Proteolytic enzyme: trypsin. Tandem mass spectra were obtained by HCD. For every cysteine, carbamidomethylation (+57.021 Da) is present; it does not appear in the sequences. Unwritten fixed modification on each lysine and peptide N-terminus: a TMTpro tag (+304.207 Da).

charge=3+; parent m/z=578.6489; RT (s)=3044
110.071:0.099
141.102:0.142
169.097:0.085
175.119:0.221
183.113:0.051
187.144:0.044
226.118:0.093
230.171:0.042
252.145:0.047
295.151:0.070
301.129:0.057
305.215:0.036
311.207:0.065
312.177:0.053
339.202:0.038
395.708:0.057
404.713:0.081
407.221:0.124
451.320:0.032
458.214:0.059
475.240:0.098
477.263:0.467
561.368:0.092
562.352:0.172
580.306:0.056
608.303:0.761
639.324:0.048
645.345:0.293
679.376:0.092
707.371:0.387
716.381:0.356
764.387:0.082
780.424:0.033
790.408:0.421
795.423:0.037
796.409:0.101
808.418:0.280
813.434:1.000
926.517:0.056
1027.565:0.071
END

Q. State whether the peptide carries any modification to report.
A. The answer is no.

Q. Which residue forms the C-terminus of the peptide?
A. Arginine (R).

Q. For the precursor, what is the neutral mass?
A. Neutral mass = 3 × (m/z − 1.00728) = 1732.925 Da.

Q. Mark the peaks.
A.
* 175.119 = y1 +R
* 312.177 = y2 +H
* 475.240 = y3 +Y
* 645.345 = y5 +GI
* 716.381 = y6 +A
* 813.434 = y7 +P
* 407.221 = y7^2
* 926.517 = y8 +L
* 1027.565 = y9 +T
* 477.263 = b2 +GD
* 608.303 = b3 +M
* 707.371 = b4 +V
* 808.418 = b5 +T
* 295.151 = y2-NH3
* 458.214 = y3-NH3
* 796.409 = y7-NH3
* 790.408 = b5-H2O
* 580.306 = a3
* 679.376 = a4
* 780.424 = a5
* 141.102 = internal PA-CO
* 169.097 = internal PA
* 226.118 = internal PAG
* 301.129 = internal YH
* 339.202 = internal LPAG
* 639.324 = internal PAGIYH
* 110.071 = immonium H
* 305.215 = cleaved tag

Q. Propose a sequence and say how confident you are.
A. GDMVTLPAGIYHR, almost certain, 99%

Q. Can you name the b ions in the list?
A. b2, b3, b4 and b5.

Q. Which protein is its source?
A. Acireductone dioxygenase (ADI1, Q9BV57), residues 122 to 134.